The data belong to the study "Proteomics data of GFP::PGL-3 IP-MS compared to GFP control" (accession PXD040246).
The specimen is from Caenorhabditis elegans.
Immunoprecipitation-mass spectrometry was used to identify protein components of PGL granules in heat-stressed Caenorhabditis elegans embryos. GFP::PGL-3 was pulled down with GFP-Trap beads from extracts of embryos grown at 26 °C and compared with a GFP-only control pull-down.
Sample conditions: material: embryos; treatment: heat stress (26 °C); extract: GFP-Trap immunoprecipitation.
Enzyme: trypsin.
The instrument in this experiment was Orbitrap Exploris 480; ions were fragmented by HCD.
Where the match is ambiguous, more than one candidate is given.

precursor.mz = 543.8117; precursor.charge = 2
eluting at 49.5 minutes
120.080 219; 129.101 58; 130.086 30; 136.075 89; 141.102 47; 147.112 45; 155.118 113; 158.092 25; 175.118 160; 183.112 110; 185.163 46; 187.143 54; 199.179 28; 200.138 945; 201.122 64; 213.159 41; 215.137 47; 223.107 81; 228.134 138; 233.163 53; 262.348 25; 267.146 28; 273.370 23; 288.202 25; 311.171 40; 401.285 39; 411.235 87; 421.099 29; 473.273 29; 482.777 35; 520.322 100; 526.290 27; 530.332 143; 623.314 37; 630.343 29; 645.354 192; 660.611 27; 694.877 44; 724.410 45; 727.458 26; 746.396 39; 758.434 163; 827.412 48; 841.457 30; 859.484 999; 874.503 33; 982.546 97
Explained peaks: {"y1": 175.12, "y2": 288.20, "y3": 401.29, "y4": 530.33, "y5": 645.35, "y6": 758.43, "y7": 859.48, "b2": 228.13, "y1-NH3": 158.09, "b3-H2O": 311.17, "a2": 200.14, "int(IT-CO)": 187.14, "int(IT)": 215.14}
Suggested sequence: NITLDELIR [very strong, 99%]
Mods: none
Theoretical neutral mass: 1085.6081 Da
Share of listed intensity explained: 61%
Bond coverage: 7 of 8
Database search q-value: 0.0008
Protein's organism: Caenorhabditis elegans
Neutral mass: 1085.609 Da